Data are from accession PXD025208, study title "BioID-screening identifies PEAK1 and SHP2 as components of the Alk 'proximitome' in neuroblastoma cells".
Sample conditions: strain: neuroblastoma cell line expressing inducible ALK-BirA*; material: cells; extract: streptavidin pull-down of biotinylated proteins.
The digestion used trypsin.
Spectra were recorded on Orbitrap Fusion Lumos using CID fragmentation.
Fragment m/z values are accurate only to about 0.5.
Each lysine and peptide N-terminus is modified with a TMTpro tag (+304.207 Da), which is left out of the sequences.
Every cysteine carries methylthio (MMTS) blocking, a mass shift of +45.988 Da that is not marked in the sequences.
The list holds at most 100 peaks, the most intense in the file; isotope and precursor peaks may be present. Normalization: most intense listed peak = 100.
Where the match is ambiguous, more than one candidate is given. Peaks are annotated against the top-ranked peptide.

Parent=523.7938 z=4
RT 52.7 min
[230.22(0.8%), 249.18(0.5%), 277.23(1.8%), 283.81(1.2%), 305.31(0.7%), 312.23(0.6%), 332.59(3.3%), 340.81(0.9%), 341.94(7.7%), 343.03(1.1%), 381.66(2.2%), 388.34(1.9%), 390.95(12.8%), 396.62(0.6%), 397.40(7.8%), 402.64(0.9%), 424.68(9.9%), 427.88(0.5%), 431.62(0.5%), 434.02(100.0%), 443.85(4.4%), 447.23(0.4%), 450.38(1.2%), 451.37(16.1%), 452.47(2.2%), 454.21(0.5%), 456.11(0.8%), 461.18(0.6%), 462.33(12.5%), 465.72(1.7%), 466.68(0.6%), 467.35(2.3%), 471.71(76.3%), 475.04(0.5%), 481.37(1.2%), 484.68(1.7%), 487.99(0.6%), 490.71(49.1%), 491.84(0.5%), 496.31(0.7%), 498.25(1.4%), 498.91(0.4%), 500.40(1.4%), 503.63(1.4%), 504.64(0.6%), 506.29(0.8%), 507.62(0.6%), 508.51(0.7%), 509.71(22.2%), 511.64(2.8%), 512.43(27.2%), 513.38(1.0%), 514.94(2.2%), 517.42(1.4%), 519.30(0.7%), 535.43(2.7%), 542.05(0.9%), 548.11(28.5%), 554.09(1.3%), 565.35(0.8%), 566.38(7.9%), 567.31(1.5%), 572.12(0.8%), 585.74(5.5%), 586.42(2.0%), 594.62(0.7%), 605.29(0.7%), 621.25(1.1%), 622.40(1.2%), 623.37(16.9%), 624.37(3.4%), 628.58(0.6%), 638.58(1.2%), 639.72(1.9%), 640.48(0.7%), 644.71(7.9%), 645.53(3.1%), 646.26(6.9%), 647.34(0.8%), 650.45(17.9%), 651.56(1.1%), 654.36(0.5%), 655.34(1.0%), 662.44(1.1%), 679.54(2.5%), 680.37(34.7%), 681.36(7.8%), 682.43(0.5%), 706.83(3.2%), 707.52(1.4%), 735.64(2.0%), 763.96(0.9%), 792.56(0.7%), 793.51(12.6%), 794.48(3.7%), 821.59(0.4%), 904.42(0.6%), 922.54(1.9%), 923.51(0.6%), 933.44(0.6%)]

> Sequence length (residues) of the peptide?
It contains 10 residues.

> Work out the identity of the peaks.
y1 +K = 451.37 | y2 +D = 566.38 | y3 +G = 623.37 | y4 +G = 680.37 | y5 +L = 793.51 | y5++ = 397.40 | y7++ +FE = 535.43 | b2++ +CK = 443.85 | b3++ +H = 512.43 | b5++ +FE = 650.45 | b5+++ = 434.02 | b6++ +L = 706.83 | b6+++ = 471.71 | b7++ +G = 735.64 | b7+++ = 490.71 | b8+++ +G = 509.71 | b9+++ +D = 548.11 | y1 13C = 452.47 | y2 13C = 567.31 | y3 13C = 624.37 | y4 13C = 681.36 | y5 13C = 794.48

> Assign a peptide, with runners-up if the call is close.
1) CKHFELGGDK (confidence 99%)

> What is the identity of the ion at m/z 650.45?
Identity of m/z 650.45: b5++ - the first 5 residues (CKHFE), charge 2+.